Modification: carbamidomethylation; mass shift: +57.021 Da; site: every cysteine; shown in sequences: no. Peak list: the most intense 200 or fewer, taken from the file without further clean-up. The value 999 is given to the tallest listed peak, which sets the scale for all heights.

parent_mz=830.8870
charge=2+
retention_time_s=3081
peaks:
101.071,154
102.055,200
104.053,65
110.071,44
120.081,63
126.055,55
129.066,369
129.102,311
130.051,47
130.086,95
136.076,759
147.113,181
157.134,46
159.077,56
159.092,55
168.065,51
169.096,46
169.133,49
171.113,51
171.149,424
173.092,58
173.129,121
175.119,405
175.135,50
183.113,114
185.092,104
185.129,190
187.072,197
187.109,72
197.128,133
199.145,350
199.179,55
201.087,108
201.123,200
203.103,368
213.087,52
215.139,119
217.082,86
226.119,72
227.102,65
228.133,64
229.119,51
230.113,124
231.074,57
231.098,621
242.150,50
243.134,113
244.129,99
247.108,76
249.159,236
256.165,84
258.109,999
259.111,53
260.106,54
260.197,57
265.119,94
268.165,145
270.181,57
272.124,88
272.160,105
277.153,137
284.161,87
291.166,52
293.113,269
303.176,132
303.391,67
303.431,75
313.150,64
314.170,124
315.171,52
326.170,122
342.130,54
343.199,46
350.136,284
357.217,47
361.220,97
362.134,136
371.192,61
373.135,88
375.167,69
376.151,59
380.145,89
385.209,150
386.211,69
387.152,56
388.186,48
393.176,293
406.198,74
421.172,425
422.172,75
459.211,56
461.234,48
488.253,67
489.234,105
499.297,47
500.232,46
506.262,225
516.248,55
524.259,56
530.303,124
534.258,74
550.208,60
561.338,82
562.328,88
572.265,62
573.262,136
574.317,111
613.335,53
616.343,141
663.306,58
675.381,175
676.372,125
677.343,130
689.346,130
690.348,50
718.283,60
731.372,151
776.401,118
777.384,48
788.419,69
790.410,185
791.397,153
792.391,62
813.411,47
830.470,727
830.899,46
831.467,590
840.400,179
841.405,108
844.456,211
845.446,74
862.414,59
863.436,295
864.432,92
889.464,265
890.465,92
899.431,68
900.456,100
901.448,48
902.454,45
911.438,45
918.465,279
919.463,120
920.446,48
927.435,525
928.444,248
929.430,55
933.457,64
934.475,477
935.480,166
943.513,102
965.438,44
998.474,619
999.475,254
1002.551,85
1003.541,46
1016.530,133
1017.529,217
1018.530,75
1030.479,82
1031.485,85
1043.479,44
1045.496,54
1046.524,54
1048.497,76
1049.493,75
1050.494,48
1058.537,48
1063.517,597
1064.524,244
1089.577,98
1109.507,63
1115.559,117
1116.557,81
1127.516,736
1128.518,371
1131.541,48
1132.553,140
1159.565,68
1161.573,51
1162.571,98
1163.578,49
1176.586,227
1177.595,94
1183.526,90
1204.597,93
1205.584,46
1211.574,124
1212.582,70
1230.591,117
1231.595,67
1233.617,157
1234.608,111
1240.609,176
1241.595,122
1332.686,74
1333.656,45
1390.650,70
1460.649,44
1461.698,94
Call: AGEYIEASYM(ox)NLQR, 99%
Theoretical neutral mass: 1659.7563 Da
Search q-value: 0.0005
Source protein: Complement C3 (C3, P01027)
Location: 1172-1185
Taxon: Mus musculus
Order taken from the database: A1-G2, N11-L12
Identified fragments:
* 175.119 = y1
* 303.176 = y2
* 530.303 = y4
* 677.343 = y5
* 840.400 = y6
* 927.435 = y7
* 998.474 = y8
* 1127.516 = y9
* 1240.609 = y10
* 129.066 = b2
* 258.109 = b3
* 421.172 = b4
* 534.258 = b5
* 663.306 = b6
* 776.401 = y6-CH4SO
* 863.436 = y7-CH4SO
* 934.475 = y8-CH4SO
* 1063.517 = y9-CH4SO
* 1109.507 = y9-H2O
* 516.248 = b5-H2O
* 101.071 = a2
* 230.113 = a3
* 393.176 = a4
* 506.262 = a5
* 314.170 = internal IEA
* 350.136 = internal GEY
* 388.186 = internal EYI-H2O
* 406.198 = internal EYI
* 102.055 = imm. E
* 104.053 = imm. M
* 136.076 = imm. Y
* 259.111 = b3 isotope
* 315.171 = internal IEA isotope
* 422.172 = b4 isotope
* 841.405 = y6 isotope
* 864.432 = y7-CH4SO isotope
* 928.444 = y7 isotope
* 935.480 = y8-CH4SO isotope
* 999.475 = y8 isotope
* 1064.524 = y9-CH4SO isotope
* 1128.518 = y9 isotope

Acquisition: The study's record names Homo sapiens and Mus musculus. The proteins underwent trypsin digestion. The data were collected using HCD fragmentation.